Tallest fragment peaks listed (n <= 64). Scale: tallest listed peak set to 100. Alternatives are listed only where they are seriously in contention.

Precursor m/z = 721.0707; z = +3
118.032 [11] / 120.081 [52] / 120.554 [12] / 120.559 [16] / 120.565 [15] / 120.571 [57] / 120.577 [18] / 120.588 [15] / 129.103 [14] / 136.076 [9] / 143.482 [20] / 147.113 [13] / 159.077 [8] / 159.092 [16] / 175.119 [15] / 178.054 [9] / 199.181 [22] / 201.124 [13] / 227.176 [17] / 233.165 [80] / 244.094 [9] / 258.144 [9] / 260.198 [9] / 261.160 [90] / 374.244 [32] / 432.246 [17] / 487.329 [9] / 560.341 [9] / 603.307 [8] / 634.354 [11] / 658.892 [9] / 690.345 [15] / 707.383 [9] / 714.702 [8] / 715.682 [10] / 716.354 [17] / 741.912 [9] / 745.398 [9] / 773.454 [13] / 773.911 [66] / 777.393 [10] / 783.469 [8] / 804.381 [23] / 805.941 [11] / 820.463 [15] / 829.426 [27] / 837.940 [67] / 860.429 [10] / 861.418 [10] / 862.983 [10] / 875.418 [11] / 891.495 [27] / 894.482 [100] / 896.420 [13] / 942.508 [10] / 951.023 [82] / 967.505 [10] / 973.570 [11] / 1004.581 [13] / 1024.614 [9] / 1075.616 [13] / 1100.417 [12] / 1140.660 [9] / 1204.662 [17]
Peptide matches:
1. FLILQGE(cam)VEAIALM(ox)KPTSK (0.70)
Matched peaks: 147.113 y1; 432.246 y4; 560.341 y5; 707.383 y6; 820.463 y7; 891.495 y8; 1004.581 y9; 1075.616 y10; 1204.662 y11; 745.398 y13^2; 773.911 y14^2; 837.940 y15^2; 894.482 y16^2; 951.023 y17^2; 634.354 y17^3; 261.160 b2; 374.244 b3; 487.329 b4; 129.103 y1-H2O; 159.092 y3-H2O^2; 690.345 y6-NH3; 1140.660 y11-CH4SO; 741.912 y14-CH4SO^2; 805.941 y15-CH4SO^2; 829.426 y15-NH3^2; 942.508 y17-NH3^2; 233.165 a2; 199.181 internal LI-CO; 227.176 internal LI; 244.094 internal GE(cam); 120.081 imm(F)

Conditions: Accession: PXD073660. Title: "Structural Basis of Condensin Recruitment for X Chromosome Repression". organism=Caenorhabditis elegans. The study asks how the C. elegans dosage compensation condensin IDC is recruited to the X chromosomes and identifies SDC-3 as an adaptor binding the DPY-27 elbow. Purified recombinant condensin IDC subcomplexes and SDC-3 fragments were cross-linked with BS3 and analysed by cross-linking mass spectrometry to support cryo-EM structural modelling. Conditions of this sample: treatment: BS3 cross-linking; dose: 0.5 mM BS3; extract: in-gel trypsin digest of cross-linked bands. Digest: trypsin. The measurements were made on Orbitrap Ascend.